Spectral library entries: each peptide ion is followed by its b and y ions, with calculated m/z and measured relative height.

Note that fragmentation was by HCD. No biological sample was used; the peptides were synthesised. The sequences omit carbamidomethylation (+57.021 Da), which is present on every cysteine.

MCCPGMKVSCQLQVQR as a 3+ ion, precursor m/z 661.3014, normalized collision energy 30
175.1190   0.04 <y1>
292.0784   0.28 <b2>
303.1775   0.04 <y2>
402.2459   0.07 <y3>
452.1091   0.13 <b3>
530.3045   0.12 <y4>
623.3403   0.05 <y10++>
643.3886   0.09 <y5>
688.8605   0.03 <y11++>
717.3712   0.09 <y12++>
765.8976   1.00 <y13++>
771.4471   0.05 <y6>
845.9129   0.54 <y14++>
925.9282   0.15 <y15++>
931.4778   0.08 <y7>
1018.5098   0.22 <y8>
1117.5782   0.12 <y9>
1245.6732   0.03 <y10>

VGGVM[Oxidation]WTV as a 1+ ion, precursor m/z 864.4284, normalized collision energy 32
157.0972   0.14 <b2>
214.1186   0.77 <b3>
219.1339   0.09 <y2>
313.1870   0.76 <b4>
405.2133   0.16 <y3>
460.2224   1.00 <b5>
552.2487   0.33 <y4>
646.3018   0.40 <b6>
747.3494   0.23 <b7>

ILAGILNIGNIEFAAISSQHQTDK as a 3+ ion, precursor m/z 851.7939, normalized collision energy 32
147.1128   0.08 <y1>
227.1754   0.83 <b2>
262.1397   0.07 <y2>
298.2125   0.17 <b3>
355.2340   0.82 <b4>
363.1874   0.17 <y3>
465.7174   0.04 <y8++>
468.3181   0.34 <b5>
491.2460   0.16 <y4>
522.2595   0.05 <y9++>
557.7780   0.04 <y10++>
581.4021   0.04 <b6>
593.2966   0.04 <y11++>
628.3049   0.27 <y5>
666.8307   0.07 <y12++>
695.4450   0.10 <b7>
731.3521   0.08 <y13++>
756.3635   0.07 <y6>
787.8941   0.06 <y14++>
808.5291   0.07 <b8>
843.3955   0.28 <y7>
844.9156   0.06 <y15++>
873.4263   0.42 <y16++>
929.9683   0.20 <y17++>
930.4276   1.00 <y8>
979.5935   0.03 <b10>
986.9898   0.26 <y18++>
1043.5116   0.68 <y9>
1100.0739   0.03 <y20++>
1114.5487   0.45 <y10>
1128.5846   0.07 <y21++>
1164.1031   0.11 <y22++>
1185.5858   0.41 <y11>
1220.6451   0.02 <y23++>
1221.7201   0.06 <b12>
1332.6543   0.34 <y12>
1461.6969   0.32 <y13>
1574.7809   0.07 <y14>
1688.8239   0.04 <y15>
1745.8453   0.13 <y16>
1858.9293   0.01 <y17>

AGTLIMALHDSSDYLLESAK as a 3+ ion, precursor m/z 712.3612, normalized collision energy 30
129.0659   0.04 <b2>
147.1128   0.08 <y1>
218.1499   0.05 <y2>
230.1135   0.31 <b3>
305.1819   0.17 <y3>
343.1976   0.14 <b4>
434.2245   0.11 <y4>
456.2816   0.04 <b5>
547.3086   0.20 <y5>
660.3926   0.12 <y6>
682.8201   0.39 <y12++>
739.3621   0.19 <y13++>
774.8807   0.29 <y14++>
823.4560   0.11 <y7>
840.4009   0.89 <y15++>
896.9429   1.00 <y16++>
938.4829   0.06 <y8>
953.4850   0.27 <y17++>
1004.0088   0.04 <y18++>
1025.5150   0.07 <y9>
1032.5195   0.07 <y19++>
1112.5470   0.13 <y10>
1227.5740   0.21 <y11>
1312.6201   0.04 <b13>
1364.6328   0.11 <y12>
1475.6835   0.01 <b14>
1477.7169   0.01 <y13>

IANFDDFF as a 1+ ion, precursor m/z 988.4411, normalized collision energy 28
166.0863   0.12 <y1>
185.1284   0.10 <b2>
299.1714   0.66 <b3>
446.2398   0.38 <b4>
561.2667   0.49 <b5>
676.2937   1.00 <b6>
690.2770   0.24 <y5>
804.3199   0.22 <y6>
823.3621   0.75 <b7>